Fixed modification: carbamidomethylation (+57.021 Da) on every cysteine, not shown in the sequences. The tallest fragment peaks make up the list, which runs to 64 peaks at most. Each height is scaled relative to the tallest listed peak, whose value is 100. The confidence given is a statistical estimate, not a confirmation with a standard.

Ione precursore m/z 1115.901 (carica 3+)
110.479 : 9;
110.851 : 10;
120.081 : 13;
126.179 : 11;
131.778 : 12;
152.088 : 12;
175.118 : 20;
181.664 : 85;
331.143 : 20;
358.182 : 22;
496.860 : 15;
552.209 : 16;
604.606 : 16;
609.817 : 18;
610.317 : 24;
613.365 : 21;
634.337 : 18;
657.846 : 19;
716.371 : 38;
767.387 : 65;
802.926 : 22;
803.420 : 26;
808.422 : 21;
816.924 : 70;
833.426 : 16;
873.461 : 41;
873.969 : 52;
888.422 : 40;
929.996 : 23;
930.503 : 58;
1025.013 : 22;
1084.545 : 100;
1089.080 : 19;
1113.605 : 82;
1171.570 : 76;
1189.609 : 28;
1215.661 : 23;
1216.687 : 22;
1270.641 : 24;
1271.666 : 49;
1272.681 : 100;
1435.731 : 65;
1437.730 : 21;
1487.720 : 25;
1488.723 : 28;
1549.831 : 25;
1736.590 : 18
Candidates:
1. KRHPDLDENLISDVILGCVSPVGDQGGDIAR (0.90)
Modifications: only the fixed ones
Intensity explained: 46%
Bond coverage: 12 of 30
From protein: Putative acyltransferase Rv0859 (fadA, O53871)
Species: Mycobacterium tuberculosis
Order taken from the database: K1-D5, L6-L10, I11-D13, G17-C18, P21-V22, G23-D24, Q25-A30
Peak annotations:
175.118	y1
331.143	LGC internal
609.817	b10²⁺
610.317	b10²⁺ 13C
634.337	b5
657.846	b11-NH3²⁺
716.371	y7
767.387	b13²⁺
808.422	b14-NH3²⁺
816.924	b14²⁺
873.461	b15²⁺
873.969	b15²⁺ 13C
888.422	y9
929.996	b16²⁺
1084.545	y11
1171.570	y12
1270.641	y13
1487.720	y15
1488.723	y15 13C

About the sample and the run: The sample is from Mycobacterium tuberculosis H37Rv. Proteins were digested with trypsin. Instrument | Orbitrap Eclipse.